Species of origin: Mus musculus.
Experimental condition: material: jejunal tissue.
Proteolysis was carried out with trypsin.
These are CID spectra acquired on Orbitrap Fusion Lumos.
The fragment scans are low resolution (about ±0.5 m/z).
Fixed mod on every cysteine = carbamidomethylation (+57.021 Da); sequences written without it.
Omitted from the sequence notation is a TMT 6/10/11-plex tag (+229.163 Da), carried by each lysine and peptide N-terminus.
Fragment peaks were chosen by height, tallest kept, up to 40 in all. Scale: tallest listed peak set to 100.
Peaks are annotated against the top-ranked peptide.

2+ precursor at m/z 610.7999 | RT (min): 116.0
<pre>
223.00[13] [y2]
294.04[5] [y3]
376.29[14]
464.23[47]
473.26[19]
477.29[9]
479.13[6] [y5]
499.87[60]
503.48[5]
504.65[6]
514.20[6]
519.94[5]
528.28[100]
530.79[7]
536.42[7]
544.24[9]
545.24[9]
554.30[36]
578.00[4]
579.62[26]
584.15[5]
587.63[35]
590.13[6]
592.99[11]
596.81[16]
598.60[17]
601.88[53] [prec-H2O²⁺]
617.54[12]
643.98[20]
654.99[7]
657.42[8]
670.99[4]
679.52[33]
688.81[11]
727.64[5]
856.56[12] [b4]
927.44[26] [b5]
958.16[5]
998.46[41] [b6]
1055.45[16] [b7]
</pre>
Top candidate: WYYNAAGF
Estimated probability: 99%
Elemental formula: C58[13C]4H78N11[15N]O14
Calculated mass: 1219.5865 Da
Explained intensity: 23%
Cleavages seen: 5 of 7
From protein: Cytochrome b-c1 complex subunit 7 (Uqcrb, Q9D855)
Protein's organism: Mus musculus
Observed mass: 1219.585 Da
Cleavage: one end was not made by the enzyme
Order not fixed by the main ion series: W1-Y3